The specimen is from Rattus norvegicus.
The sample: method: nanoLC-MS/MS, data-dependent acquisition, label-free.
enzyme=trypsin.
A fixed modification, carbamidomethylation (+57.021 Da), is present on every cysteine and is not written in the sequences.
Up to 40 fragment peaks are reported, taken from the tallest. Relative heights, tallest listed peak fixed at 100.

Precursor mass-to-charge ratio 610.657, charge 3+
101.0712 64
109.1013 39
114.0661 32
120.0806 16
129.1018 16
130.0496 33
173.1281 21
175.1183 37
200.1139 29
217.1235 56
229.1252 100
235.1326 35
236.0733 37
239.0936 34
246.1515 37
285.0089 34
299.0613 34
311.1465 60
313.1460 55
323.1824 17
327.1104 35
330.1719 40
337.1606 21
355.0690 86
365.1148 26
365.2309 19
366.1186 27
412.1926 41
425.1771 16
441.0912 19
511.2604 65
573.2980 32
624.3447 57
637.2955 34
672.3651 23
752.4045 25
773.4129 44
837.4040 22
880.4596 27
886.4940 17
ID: [Carbamyl]-RPDVLQQLTVSIM[Oxidation]DR (prob. 0.85)
Modified residues: carbamylation on the N-terminus and oxidation on M13
Molecular formula: C76H132N24O26S
Matched intensity: 35%
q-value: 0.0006
Source protein: Complement factor D (Cfd, P32038)
Protein positions: 163-177
Measured neutral mass: 1828.949 Da
Annotation:
imm. Q	101.0712
y1	175.1183
b1	200.1139
b3	412.1926
b4	511.2604
y5-CH4SO	573.2980
b5	624.3447
y5	637.2955
y6-CH4SO	672.3651
b6	752.4045
y7-CH4SO	773.4129
y7	837.4040
b7	880.4596
y8-CH4SO	886.4940